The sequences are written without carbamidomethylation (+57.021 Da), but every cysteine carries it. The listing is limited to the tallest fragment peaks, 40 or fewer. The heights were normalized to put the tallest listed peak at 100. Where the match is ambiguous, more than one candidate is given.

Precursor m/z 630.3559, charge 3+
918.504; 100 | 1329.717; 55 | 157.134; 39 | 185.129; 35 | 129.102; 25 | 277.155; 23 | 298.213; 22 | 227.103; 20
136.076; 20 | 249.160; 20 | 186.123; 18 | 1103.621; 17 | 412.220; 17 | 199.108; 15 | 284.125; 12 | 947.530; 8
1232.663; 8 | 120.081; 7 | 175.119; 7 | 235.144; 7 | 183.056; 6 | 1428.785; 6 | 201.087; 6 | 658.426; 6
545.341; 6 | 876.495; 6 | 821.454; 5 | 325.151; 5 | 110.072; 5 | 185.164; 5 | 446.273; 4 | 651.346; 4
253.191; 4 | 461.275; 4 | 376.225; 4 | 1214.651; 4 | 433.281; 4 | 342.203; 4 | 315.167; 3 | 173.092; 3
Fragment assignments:
  918.504 y8
  1329.717 y12
  157.134 a2
  185.129 b2
  277.155 int(LY)
  298.213 b3
  227.103 int(PE)
  136.076 imm(Y)
  249.160 int(LY-28)
  186.123 int(GK)
  1103.621 y10
  412.220 int(PEGK)
  199.108 int(PE-28)
  284.125 int(PEG)
  1232.663 y11
  120.081 imm(F)
  175.119 y1
  1428.785 y13
  821.454 y7
  651.346 y5
  461.275 b4
  376.225 int(LYV)
  1214.651 y11-18
  433.281 a4
  315.167 int(EGK)
Rank 1: AILYVPEGKPGLFELSR (99%)
Chemical formula: C89H141N21O24; Calculated monoisotopic mass: 1888.0458 Da; Intensity explained: 83%; Cleavages seen: 10 of 16; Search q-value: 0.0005

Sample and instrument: Species in the dataset: Spodoptera frugiperda and Trichoplusia ni. Sample details: strain: Sf21; material: cells; extract: tryptic peptides, high pH reversed-phase prefractionated; method: MaxQuant Andromeda peak list, HCD FTMS. The sample was digested using trypsin. The software merged each recognised isotope cluster into one peak at charge 1.